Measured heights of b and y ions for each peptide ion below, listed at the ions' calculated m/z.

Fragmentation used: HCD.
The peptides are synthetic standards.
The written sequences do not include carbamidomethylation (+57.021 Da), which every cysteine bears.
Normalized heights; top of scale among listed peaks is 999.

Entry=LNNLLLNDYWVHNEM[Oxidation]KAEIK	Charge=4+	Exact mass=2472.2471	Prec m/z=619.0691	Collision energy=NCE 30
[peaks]
- 147.113(233) [y1]
- 228.134(999) [b2]
- 260.197(397) [y2]
- 342.177(637) [b3]
- 389.239(48) [y3]
- 455.261(339) [b4]
- 460.277(65) [y4]
- 467.571(34) [y11+++]
- 558.279(451) [y9++]
- 568.345(166) [b5]
- 607.814(516) [y10++]
- 635.977(46) [y15+++]
- 700.853(539) [y11++]
- 782.385(371) [y12++]
- 839.898(308) [y13++]
- 864.450(53) [y7]
- 896.920(980) [y14++]
- 910.499(59) [b8]
- 953.462(881) [y15++]
- 978.492(282) [y8]
- 1010.004(355) [y16++]
- 1066.546(46) [y17++]
- 1115.551(249) [y9]

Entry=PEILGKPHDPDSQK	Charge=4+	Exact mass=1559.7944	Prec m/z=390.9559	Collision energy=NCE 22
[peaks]
- 147.113(59) [y1]
- 181.605(13) [y3++]
- 227.103(198) [b2]
- 275.171(9) [y2]
- 287.645(650) [y5++]
- 291.504(149) [b8+++]
- 308.479(11) [y8+++]
- 319.697(34) [b6++]
- 329.847(999) [b9+++]
- 340.187(215) [b3]
- 345.159(158) [y6++]
- 362.198(176) [b10+++]
- 362.203(176) [y3]
- 370.184(11) [y10+++]
- 400.540(222) [b11+++]
- 407.879(18) [y11+++]
- 413.688(20) [y7++]
- 429.551(33) [b12+++]
- 436.753(187) [b8++]
- 445.574(42) [y12+++]
- 453.271(48) [b4]
- 462.215(392) [y8++]
- 472.237(42) [b13+++]
- 477.230(100) [y4]
- 488.588(42) [y13+++]
- 494.267(369) [b9++]
- 510.292(26) [b5]
- 554.773(98) [y10++]
- 574.283(450) [y5]
- 600.306(39) [b11++]
- 611.315(45) [y11++]
- 643.822(50) [b12++]
- 689.310(31) [y6]

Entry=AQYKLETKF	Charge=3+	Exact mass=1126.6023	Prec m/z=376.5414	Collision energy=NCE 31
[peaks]
- 166.086(999) [y1]
- 200.103(349) [b2]
- 294.181(642) [y2]
- 383.229(179) [y6++]
- 395.229(454) [y3]
- 524.271(250) [y4]
- 637.356(479) [y5]
- 765.451(233) [y6]

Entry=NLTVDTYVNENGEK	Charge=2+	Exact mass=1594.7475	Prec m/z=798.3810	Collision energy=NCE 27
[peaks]
- 147.113(27) [y1]
- 228.134(558) [b2]
- 276.155(9) [y2]
- 329.182(269) [b3]
- 333.177(51) [y3]
- 428.250(26) [b4]
- 447.220(123) [y4]
- 527.246(16) [y9++]
- 543.277(30) [b5]
- 576.262(82) [y5]
- 634.294(9) [y11++]
- 644.325(36) [b6]
- 684.818(19) [y12++]
- 690.305(340) [y6]
- 741.360(5) [y13++]
- 789.374(503) [y7]
- 807.388(21) [b7]
- 906.457(10) [b8]
- 952.437(296) [y8]
- 1053.485(319) [y9]
- 1149.542(8) [b10]
- 1168.512(999) [y10]
- 1267.580(579) [y11]
- 1368.628(717) [y12]

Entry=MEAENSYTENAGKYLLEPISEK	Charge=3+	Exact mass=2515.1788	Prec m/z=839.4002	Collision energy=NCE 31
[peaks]
- 147.113(340) [y1]
- 261.090(999) [b2]
- 332.127(362) [b3]
- 363.187(444) [y3]
- 461.170(102) [b4]
- 573.324(955) [y5]
- 702.367(284) [y6]
- 795.922(110) [y14++]
- 815.451(328) [y7]
- 846.446(435) [y15++]
- 928.535(313) [y8]
- 971.494(341) [y17++]
- 1028.515(349) [y18++]
- 1091.598(278) [y9]
- 1093.037(328) [y19++]
- 1128.555(816) [y20++]
- 1193.076(146) [y21++]
- 1276.715(207) [y11]
- 1347.752(85) [y12]